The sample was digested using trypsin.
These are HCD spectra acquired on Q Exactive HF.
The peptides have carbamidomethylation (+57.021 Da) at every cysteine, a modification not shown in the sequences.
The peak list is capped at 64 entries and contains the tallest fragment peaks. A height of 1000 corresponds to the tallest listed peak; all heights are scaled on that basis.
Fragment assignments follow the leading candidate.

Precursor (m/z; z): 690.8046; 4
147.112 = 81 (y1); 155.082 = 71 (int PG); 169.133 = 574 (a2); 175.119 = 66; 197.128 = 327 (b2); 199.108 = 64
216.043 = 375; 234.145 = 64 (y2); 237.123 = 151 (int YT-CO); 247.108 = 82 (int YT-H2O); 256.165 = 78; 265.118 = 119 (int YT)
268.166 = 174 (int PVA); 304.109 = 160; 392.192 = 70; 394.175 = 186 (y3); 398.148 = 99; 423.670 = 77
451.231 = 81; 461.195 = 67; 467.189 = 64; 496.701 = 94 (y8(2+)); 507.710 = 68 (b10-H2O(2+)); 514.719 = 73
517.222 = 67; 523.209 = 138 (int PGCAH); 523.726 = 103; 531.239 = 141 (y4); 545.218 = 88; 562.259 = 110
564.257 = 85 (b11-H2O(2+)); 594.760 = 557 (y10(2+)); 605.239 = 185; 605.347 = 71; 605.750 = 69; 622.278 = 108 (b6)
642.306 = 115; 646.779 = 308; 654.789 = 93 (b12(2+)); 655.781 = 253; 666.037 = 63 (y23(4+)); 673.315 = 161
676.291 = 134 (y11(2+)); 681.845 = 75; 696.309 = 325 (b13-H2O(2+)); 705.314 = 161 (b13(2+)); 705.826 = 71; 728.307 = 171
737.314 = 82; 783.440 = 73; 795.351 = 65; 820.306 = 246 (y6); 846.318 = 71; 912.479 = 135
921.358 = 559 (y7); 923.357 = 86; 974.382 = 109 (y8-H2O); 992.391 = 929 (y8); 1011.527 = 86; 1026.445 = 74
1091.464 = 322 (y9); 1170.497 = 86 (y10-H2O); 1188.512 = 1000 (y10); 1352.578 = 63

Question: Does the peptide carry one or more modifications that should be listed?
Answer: No, none.

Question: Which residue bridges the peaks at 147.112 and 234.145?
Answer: Here the gap is 87.033, a match for serine (S) with its residue mass of 87.032.

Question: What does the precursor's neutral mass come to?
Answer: Applying (m/z − 1.00728) × 4 yields 2759.189 Da.

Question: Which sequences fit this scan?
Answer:
- VPGCAHHADSLYTYPVATECHCSK (confidence 99%)